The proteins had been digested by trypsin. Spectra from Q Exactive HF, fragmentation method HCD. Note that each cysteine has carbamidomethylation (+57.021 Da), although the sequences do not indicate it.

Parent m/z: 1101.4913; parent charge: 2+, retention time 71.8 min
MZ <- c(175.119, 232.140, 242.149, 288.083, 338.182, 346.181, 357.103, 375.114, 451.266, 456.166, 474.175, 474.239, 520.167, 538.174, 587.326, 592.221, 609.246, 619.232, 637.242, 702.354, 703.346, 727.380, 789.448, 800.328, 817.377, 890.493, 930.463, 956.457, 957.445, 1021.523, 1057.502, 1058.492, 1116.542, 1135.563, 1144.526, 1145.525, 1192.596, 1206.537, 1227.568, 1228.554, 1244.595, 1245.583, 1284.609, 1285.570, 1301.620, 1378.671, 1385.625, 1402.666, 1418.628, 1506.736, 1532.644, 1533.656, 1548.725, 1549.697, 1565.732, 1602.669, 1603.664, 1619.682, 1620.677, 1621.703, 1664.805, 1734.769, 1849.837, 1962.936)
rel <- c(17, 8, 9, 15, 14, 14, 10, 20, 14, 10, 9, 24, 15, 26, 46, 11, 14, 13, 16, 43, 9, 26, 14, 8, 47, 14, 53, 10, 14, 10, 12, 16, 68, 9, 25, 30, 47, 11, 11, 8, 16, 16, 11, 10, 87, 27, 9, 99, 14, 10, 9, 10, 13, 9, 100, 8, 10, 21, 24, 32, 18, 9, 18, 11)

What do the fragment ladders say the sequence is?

Precursor at m/z 1101.4913 and 2+, hence neutral mass 2200.968 Da.

The y-ion series, read from the C-terminus, with a start of 19.018 (water plus a proton):
y1 175.119: +156.101 = R
y2 232.140: +57.021 = G
y3 346.181: +114.041 = N
y4 474.239: +128.058 = Q
y5 587.326: +113.087 = L/I
y6 702.354: +115.028 = D
y7 817.377: +115.023 = D
y8 930.463: +113.086 = L/I
y9 1116.542: +186.079 = W
y10 1244.595: +128.053 = Q
y11 1301.620: +57.025 = G
y12 1402.666: +101.046 = T
y13 1565.732: +163.066 = Y
y14 1664.805: +99.073 = V
Gap between the last y ion and the whole peptide (MH+): 537.17 = an unassigned stretch

Here is the b series, read from the N-terminus and starting from a proton (1.007):
b(n) 538.174: +537.167 = an unassigned stretch
b(n) 637.242: +99.068 = V

Sequence with mass gaps: [537.167 Da]VYTGQWLDDLQNGR. L stands for leucine or isoleucine, which have the same mass.

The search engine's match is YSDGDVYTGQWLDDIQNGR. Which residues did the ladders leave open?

Gap 537.167 -> YSDGD (537.171)
The peptide's calculated mass is 2200.966 Da.

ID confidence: 99%
Peak assignments: y1 175.119, y2 232.140, IQ internal 242.149, DGD internal 288.083, y3 346.181, SDGD internal 375.114, y4 474.239, b5-H2O 520.167, b5 538.174, y5 587.326, a6 609.246, b6-H2O 619.232, b6 637.242, y6 702.354, y7 817.377, y8 930.463, y9 1116.542, y10-NH3 1227.568, y10 1244.595, y11-NH3 1284.609, y11 1301.620, y12 1402.666, y13 1565.732, y14 1664.805